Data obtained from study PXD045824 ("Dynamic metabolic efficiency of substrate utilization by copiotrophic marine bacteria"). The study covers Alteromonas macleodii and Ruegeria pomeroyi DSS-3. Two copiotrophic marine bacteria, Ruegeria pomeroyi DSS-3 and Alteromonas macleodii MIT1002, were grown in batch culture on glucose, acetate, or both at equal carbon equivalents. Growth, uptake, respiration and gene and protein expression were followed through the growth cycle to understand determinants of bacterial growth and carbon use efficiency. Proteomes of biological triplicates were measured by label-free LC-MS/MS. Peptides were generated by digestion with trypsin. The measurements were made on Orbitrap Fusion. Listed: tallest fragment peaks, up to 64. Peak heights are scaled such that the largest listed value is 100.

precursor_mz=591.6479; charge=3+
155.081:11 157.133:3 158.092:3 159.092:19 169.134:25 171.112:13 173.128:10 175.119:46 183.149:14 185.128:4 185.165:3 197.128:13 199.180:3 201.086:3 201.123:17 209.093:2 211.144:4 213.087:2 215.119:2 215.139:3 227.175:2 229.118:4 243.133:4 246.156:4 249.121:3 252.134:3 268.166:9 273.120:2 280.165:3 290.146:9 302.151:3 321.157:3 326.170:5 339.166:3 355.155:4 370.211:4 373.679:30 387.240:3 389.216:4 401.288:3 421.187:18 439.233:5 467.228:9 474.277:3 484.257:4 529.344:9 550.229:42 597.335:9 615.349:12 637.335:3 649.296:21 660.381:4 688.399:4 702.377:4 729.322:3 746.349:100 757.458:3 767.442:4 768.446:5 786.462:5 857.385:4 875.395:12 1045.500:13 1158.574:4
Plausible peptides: {"LSFGPLLGLEPVEMDR": "very high"}
Elemental formula: C80H129N19O24S | Error: +2.3 ppm | Intensity explained: 79% | Bonds covered: 10 of 15 | From protein: Amidase, hydantoinase/carbamoylase family (SPO3304, Q5LNA8) | Location: 302-317 | Precursor neutral mass: 1771.922 Da | Order not shown by the fragments: L1-S2, F3-L6, G8-L9
Explained peaks: internal-GP 155.081, y1-NH3+ 158.092, internal-PV-CO 169.134, internal-LG 171.112, a2+ 173.128, y1+ 175.119, internal-PL-CO 183.149, internal-PV 197.128, internal-LL-CO 199.180, b2+ 201.123, internal-PL 211.144, internal-LE-CO 215.139, internal-LL 227.175, internal-VE 229.118, internal-LE 243.133, internal-GPL 268.166, y2-NH3+ 273.120, y2+ 290.146, internal-FGP 302.151, internal-EPV 326.170, y6++ 373.679, y3+ 421.187, b5-H2O+ 484.257, y4+ 550.229, b6-H2O+ 597.335, b6+ 615.349, y5+ 649.296, y6-NH3+ 729.322, y6+ 746.349, b8-H2O+ 767.442, y7-H2O+ 857.385, y7+ 875.395, y9+ 1045.500, y10+ 1158.574